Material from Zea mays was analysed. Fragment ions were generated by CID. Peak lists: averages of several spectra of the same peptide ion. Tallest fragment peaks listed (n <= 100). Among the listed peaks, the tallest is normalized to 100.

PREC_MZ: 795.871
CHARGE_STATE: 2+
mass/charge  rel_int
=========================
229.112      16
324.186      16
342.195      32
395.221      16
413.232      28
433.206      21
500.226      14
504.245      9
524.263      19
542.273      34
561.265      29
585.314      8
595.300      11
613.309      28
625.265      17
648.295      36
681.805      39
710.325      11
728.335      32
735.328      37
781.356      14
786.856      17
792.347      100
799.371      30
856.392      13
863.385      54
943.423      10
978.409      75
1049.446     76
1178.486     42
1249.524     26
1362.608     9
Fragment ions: y5 = 433.206, y6 +A = 504.245, y7 +G = 561.265, y8 +S = 648.295, y9 +S = 735.328, y10 +G = 792.347, y11 +A = 863.385, y12 +D = 978.409, y13 +A = 1049.446, y14 +E = 1178.486, y15 +A = 1249.524, y15²⁺ = 625.265, y16 +L = 1362.608, y16²⁺ = 681.805, b2 +EV = 229.112, b3 +L = 342.195, b4 +A = 413.232, b5 +E = 542.273, b6 +A = 613.309, b7 +D = 728.335, b8 +A = 799.371, b9 +G = 856.392, b10 +S = 943.423, b3-H2O = 324.186, b4-H2O = 395.221, b5-H2O = 524.263, b6-H2O = 595.300, b7-H2O = 710.325, b8-H2O = 781.356, a6 = 585.314, p-H2O²⁺ = 786.856
Best hit: EVLAEADAGSSGAGSGGR, probability 0.99
Formula: C62H103N21O28; Theoretical neutral mass: 1589.7281 Da; Matched intensity: 98%; Residues whose order the peaks leave open: E1-V2, G14-R18